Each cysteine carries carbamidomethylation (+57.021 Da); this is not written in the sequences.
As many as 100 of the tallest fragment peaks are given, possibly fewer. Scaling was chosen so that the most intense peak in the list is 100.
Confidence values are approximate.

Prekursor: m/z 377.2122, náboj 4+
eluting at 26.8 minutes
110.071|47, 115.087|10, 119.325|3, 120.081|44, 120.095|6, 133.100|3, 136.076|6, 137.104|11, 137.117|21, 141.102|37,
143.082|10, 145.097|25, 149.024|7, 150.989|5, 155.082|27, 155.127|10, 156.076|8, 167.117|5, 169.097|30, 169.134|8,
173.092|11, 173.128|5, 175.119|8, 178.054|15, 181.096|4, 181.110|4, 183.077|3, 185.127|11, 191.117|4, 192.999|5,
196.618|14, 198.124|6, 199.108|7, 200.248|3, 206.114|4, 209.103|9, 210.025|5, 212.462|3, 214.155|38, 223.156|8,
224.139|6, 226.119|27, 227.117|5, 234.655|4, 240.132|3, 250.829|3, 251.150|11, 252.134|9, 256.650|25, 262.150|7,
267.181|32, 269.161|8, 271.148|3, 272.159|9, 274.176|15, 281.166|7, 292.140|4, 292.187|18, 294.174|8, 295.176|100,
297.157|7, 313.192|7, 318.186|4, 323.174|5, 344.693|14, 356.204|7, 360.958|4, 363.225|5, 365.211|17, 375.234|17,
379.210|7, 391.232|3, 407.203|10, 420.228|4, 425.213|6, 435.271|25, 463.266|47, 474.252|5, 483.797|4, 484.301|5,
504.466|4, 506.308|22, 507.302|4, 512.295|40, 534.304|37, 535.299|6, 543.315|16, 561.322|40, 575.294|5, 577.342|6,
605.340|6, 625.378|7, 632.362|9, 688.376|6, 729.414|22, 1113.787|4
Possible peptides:
* R[+10.0083]GAPAAATAPAPTAHK[+8.0142], firm
Formula: C52[13C]12H106N16[15N]6O19 | Bonds covered: 12 of 15 | Source protein: Histone H1.10 (H1-10, Q92522) | Protein positions: 128-143 | Order taken from the database: R1-G2, T8-A9, P12-T13
Fragment ions:
mz,ion
110.071,Imm-H
137.117,y1-18
155.127,y1
196.618,b4^2
224.139,b2
226.119,int. GAP
240.132,int. APA
267.181,a3
272.159,y5-18^2
274.176,y2-18
281.166,y5^2
292.187,y2
295.176,b3
297.157,int. GAPA
344.693,b8-18^2
356.204,y7-18^2
363.225,y3
365.211,y7^2
407.203,int. PTAH
435.271,a5
463.266,b5
506.308,a6
534.304,b6
543.315,y5-18
561.322,y5
575.294,int. PAPTAH
577.342,a7
605.340,b7
632.362,y6
688.376,b8-18
729.414,y7

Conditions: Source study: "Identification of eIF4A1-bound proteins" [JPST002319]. Sample organism: Homo sapiens. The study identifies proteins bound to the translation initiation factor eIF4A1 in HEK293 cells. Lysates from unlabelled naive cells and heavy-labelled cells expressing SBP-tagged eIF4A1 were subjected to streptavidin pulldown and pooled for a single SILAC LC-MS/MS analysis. The peptides result from digestion with trypsin. The spectra were recorded on Q Exactive.